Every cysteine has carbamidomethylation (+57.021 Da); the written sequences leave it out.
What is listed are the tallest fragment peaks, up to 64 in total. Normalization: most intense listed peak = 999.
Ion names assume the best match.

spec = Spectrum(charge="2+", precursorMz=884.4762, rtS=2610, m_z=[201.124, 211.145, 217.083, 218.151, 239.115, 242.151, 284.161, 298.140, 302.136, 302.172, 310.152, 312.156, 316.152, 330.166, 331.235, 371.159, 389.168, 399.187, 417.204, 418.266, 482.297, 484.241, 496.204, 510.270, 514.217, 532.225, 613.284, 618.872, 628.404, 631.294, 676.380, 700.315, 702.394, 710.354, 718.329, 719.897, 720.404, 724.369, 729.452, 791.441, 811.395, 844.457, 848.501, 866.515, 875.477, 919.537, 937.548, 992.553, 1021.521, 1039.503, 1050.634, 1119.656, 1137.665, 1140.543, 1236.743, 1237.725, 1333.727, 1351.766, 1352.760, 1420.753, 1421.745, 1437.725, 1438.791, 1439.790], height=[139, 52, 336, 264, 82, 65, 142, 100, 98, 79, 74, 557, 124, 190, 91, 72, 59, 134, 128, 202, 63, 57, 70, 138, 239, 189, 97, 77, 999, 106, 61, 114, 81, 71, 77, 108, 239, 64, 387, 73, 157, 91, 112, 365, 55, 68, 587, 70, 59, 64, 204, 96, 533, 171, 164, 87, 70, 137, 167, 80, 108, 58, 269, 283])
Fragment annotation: y2 = 218.151 | y3 = 331.235 | y4 = 418.266 | y6 = 628.404 | y7 = 729.452 | y8 = 866.515 | y9 = 937.548 | y10 = 1050.634 | y11 = 1137.665 | y12 = 1236.743 | y12 2+ = 618.872 | y13 = 1351.766 | y13 2+ = 676.380 | y14 = 1438.791 | y14 2+ = 719.897 | b2 = 217.083 | b3 = 330.166 | b4 = 417.204 | b5 = 532.225 | b6 = 631.294 | b7 = 718.329 | b10 = 1039.503 | b11 = 1140.543 | b14 = 1437.725 | y2-NH3 = 201.124 | y8-H2O = 848.501 | y9-H2O = 919.537 | y11-H2O = 1119.656 | b3-H2O = 312.156 | b4-H2O = 399.187 | b5-H2O = 514.217 | b6-H2O = 613.284 | b7-H2O = 700.315 | b14-H2O 2+ = 710.354 | a3 = 302.172 | precursor-H2O 2+ = 875.477 | internal PL = 211.145 | internal HT = 239.115 | internal ISD-H2O = 298.140 | internal SDV = 302.136 | internal AHT = 310.152 | internal ISD = 316.152 | internal SDVS = 389.168 | internal PLSLA = 482.297 | y13 isotope = 1352.760 | y14 isotope = 1439.790
Peptide matches: {"N[+0.9840]TISDVSIAHTPLSLAK": 0.99}
Precursor error: -2.0 ppm
Explained intensity: 83%
Protein match: Transferrin (LOC113509694, Q6UQ29)
Residues: 610-626
Neutral mass: 1766.938 Da

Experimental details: Origin (species): Galleria mellonella. enzyme=trypsin. What were the spectra measured on? Q Exactive HF.